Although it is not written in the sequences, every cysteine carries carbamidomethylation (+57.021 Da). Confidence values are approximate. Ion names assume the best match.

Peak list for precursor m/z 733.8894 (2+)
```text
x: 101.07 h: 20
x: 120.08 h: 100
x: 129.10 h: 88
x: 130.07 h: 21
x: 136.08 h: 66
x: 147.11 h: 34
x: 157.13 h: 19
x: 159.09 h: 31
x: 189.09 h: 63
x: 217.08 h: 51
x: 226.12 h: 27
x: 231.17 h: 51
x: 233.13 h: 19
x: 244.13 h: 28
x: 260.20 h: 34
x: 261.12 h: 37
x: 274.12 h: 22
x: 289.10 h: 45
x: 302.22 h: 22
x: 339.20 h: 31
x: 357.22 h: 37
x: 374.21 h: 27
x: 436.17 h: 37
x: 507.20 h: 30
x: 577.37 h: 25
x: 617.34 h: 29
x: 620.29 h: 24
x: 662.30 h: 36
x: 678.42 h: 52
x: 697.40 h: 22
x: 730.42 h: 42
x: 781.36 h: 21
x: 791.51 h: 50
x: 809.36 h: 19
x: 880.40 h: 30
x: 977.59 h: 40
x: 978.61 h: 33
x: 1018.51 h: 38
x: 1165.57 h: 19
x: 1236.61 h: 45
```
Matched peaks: 101.07 (imm(Q)), 120.08 (imm(F)), 136.08 (imm(Y)), 226.12 (b2-H2O), 231.17 (y2), 244.13 (b2), 339.20 (b3-H2O), 357.22 (b3), 374.21 (LPY internal), 436.17 (CQF internal), 617.34 (b5), 662.30 (PYICQ internal), 730.42 (b6), 809.36 (PYICQF internal), 1018.51 (b8), 1165.57 (b9), 1236.61 (b10)
Peptide: DKLPYICQFAIV (high)
PTMs: only the fixed ones | Molecular formula: C69H107N15O18S | Theoretical neutral mass: 1465.7639 Da | Precursor mass error: +0.2 ppm | Matched intensity: 44% | Backbone bonds with an ion: 7 of 11 | Order taken from the database: D1-K2, P4-Y5, C7-Q8, I11-V12

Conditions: Taxon: Ursus arctos arctos. Sample conditions: material: blood plasma (EDTA); extract: 50K MWCO filter permeate. Proteins were cut into peptides with trypsin. Peptides were fragmented with HCD and the spectra were recorded on Q Exactive HF.